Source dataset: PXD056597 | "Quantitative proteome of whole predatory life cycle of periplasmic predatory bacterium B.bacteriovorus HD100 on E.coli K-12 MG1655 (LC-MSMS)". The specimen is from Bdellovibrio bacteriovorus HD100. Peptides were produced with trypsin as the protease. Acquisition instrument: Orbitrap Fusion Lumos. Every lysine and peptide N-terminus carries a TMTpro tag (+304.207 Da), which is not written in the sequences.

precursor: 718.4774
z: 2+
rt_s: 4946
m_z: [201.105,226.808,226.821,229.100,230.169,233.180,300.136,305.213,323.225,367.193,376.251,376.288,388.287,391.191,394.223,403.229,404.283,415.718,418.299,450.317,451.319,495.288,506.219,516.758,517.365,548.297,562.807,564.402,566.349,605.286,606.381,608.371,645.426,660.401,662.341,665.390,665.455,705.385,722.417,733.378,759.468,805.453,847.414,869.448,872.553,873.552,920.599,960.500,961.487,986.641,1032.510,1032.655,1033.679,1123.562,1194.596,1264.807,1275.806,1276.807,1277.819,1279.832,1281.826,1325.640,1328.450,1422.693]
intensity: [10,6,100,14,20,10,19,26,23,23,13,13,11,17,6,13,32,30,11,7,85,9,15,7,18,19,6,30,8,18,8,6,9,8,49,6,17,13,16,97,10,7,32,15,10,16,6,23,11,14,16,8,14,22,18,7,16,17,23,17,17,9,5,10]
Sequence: VLQNLLK (confidence 0.95)
Molecular formula: C54[13C]14H120N12[15N]4O16 | Error: -1.2 ppm | Share of listed intensity explained: 20% | From protein: Flagellar biosynthesis protein FlhA (flhA, Q6MI51) | Location: 539-545 | Residues whose order the peaks leave open: none
Peak identities: [(305.213, "cleaved tag"), (376.288, "a1"), (404.283, "b1"), (451.319, "y1"), (517.365, "b2"), (564.402, "y2"), (645.426, "b3"), (759.468, "b4"), (872.553, "b5")]